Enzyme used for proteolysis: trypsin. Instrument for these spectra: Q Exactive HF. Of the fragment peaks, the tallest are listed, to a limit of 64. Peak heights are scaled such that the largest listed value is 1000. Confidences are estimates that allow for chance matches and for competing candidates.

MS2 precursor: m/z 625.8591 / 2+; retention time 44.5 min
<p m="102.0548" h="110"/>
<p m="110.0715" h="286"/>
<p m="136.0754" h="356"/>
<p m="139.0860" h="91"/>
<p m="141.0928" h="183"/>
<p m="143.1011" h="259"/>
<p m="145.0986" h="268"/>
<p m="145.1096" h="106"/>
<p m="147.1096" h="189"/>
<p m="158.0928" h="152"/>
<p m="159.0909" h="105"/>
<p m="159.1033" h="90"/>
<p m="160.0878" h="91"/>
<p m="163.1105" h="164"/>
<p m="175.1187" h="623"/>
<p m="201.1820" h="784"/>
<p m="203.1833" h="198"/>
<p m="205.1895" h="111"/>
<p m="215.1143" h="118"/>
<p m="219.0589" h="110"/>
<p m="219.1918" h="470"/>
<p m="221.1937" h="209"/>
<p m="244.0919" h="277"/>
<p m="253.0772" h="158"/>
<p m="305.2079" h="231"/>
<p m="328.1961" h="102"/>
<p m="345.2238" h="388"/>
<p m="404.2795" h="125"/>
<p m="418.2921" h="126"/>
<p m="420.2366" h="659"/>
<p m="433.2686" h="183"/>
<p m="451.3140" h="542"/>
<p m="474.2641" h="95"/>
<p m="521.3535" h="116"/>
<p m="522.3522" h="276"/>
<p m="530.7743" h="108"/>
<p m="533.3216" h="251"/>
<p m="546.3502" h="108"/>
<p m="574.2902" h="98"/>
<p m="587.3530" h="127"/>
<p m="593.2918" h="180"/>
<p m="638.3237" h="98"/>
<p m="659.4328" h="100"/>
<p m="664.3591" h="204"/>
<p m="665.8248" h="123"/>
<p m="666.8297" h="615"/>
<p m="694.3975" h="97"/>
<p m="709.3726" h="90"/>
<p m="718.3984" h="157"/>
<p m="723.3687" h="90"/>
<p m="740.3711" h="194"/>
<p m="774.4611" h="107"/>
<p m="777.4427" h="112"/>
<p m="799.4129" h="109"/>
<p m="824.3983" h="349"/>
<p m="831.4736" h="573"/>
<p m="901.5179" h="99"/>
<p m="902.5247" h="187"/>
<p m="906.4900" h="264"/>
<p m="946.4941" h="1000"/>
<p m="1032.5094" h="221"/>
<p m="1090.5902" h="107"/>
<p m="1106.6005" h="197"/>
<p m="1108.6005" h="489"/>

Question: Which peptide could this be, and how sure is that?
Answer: (+304.21)-DLMLEIGR
How sure: very strong

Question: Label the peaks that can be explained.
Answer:
- 420.2366: b1
- 175.1187: y1
- 831.4736: y7
- 345.2238: y3
- 906.4900: b5
- 533.3216: b2
- 664.3591: b3
- 718.3984: y6
- 158.0928: y1-NH3
- 587.3530: y5
- 215.1143: y2-NH3
- 777.4427: b4
- 102.0548: immonium E
- 328.1961: y3-NH3
- 474.2641: y4

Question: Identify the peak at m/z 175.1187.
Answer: Identity of m/z 175.1187: y1 - the last residue (R), charge 1+.

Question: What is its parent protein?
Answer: Putative ankyrin repeat domain-containing protein 1 (C7M84_000861, A0A423TVD6), residues 474 to 481; it is shared, with other genes numbering 2.